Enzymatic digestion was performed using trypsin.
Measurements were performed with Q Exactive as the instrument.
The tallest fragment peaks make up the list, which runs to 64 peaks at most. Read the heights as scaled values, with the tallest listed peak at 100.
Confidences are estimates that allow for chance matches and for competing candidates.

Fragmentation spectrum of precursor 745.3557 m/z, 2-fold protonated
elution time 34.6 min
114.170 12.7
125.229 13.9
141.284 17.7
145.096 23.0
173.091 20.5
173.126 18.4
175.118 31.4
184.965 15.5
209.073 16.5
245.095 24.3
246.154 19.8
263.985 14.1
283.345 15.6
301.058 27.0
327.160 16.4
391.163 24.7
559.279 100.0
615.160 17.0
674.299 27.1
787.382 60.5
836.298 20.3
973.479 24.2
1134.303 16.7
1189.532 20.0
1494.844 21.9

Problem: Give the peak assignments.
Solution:
* 145.096 = a_2
* 173.091 = b_2
* 175.118 = y_1
* 246.154 = y_2
* 559.279 = y_5
* 674.299 = y_6
* 787.382 = y_7
* 973.479 = y_9

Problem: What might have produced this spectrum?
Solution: TAQTDSVLN[Deamidated]SPEAR, confident, 99%

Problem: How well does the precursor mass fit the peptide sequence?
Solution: Expected m/z 745.3601; deviation -5.9 ppm.

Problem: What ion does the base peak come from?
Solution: The ion y_5 accounts for m/z 559.279: the last 5 residues (SPEAR), charge 1+.

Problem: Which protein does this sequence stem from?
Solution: N5-carboxyaminoimidazole ribonucleotide mutase (purE, A0A0K2GI72), residues 167 to 180.